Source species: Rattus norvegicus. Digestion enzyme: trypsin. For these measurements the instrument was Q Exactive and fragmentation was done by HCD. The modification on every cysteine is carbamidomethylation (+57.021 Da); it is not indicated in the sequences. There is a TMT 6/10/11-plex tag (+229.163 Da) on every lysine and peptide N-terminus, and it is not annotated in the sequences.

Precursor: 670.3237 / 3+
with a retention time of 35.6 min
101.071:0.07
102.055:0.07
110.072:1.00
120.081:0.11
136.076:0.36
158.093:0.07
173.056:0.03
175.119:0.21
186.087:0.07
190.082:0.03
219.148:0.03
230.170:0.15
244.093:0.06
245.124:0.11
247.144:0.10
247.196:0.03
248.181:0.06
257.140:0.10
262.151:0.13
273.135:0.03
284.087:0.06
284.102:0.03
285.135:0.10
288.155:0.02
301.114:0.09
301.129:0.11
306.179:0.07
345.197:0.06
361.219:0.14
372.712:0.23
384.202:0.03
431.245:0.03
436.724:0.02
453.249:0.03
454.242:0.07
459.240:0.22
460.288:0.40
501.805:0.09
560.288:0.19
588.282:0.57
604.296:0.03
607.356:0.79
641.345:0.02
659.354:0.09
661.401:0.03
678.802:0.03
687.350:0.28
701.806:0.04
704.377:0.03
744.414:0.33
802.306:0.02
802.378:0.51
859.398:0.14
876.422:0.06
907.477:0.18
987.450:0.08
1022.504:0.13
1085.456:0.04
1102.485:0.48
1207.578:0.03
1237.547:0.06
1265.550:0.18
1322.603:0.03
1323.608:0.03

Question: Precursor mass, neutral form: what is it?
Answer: Neutral mass = 3 × (m/z − 1.00728) = 2007.949 Da.

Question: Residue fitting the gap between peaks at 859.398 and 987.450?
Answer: The gap equals 128.052 and corresponds to glutamine (Q), which has a residue mass of 128.059.

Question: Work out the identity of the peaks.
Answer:
175.119,y1 +R
262.151,y2 +S
361.219,y3 +V
460.288,y4 +V
607.356,y5 +F
744.414,y6 +H
372.712,y6++
907.477,y7 +Y
454.242,y7++
1022.504,y8 +D
1207.578,y10 +GQ
604.296,y10++
1322.603,y11 +D
345.197,b1 +D
459.240,b2 +N
588.282,b3 +E
687.350,b4 +V
802.378,b5 +D
859.398,b6 +G
987.450,b7 +Q
1102.485,b8 +D
1265.550,b9 +Y
701.806,b10++ +H
158.093,y1-NH3
245.124,y2-NH3
1085.456,b8-NH3
431.245,a2
560.288,a3
659.354,a4
1237.547,a9
173.056,int DG
186.087,int GQ
219.148,int FV-CO
244.093,int NE
247.144,int FV
257.140,int HF-CO
273.135,int YH-CO
285.135,int HF
301.114,int DGQ
301.129,int YH
384.202,int HFV
101.071,imm Q
102.055,imm E
110.072,imm H
120.081,imm F
136.076,imm Y
230.170,tag ion
1323.608,y11 iso1

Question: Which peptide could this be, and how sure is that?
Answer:
* DNEVDGQDYHFVVSR (very strong, 99%)

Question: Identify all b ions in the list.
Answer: b1, b2, b3, b4, b5, b6, b7, b8, b9 and b10.

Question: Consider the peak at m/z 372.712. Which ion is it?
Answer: Peak at m/z 372.712, assigned y6++: the last 6 residues (HFVVSR), charge 2+.

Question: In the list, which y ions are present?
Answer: y1, y2, y3, y4, y5, y6, y7, y8, y10 and y11.

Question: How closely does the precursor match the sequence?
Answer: m/z (calc) = 670.3236; error = +0.2 ppm.